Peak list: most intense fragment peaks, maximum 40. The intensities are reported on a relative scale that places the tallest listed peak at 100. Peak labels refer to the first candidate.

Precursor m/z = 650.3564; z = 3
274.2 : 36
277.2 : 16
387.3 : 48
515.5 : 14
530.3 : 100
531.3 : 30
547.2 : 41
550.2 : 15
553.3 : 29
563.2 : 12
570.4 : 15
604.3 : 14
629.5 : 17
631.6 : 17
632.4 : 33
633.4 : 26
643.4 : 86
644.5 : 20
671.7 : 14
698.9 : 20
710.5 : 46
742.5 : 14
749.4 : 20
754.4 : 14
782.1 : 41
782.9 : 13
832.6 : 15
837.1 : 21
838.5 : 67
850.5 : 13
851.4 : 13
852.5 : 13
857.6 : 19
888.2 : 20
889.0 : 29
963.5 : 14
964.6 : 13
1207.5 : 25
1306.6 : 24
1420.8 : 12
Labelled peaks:
274.2	y2 +VR
387.3	y3 +I
530.3	y4 +E[+14.0157]
643.4	y5 +L
742.5	y6 +V
857.6	y7 +D
550.2	y9²⁺ +LE
698.9	y12²⁺ +PVT
837.1	y14²⁺ +FE
277.2	b2 +LY
553.3	b4 +FE
749.4	b6 +PV
850.5	b7 +T
963.5	b8 +L
547.2	b9²⁺ +E
1207.5	b10 +D
604.3	b10²⁺
1306.6	b11 +V
710.5	b12²⁺ +L
782.1	b13²⁺ +E[+14.0157]
838.5	b14²⁺ +I
888.2	b15²⁺ +V
754.4	y13-H2O²⁺
531.3	y4 M+1
644.5	y5 M+1
Putative IDs:
  LYFEPVTLEDVLE[+14.0157]IVR 90%
PTMs: methylation on E13
Theoretical neutral mass: 1948.0557 Da
Error: -4.3 ppm
Residues the ladder does not order: L1-Y2, F3-E4, P5-V6

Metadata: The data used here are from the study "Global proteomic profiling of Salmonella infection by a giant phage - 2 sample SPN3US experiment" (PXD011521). Cleavage enzyme: trypsin. These spectra were measured on LTQ Orbitrap Velos. Fragment m/z values are accurate only to about 0.5.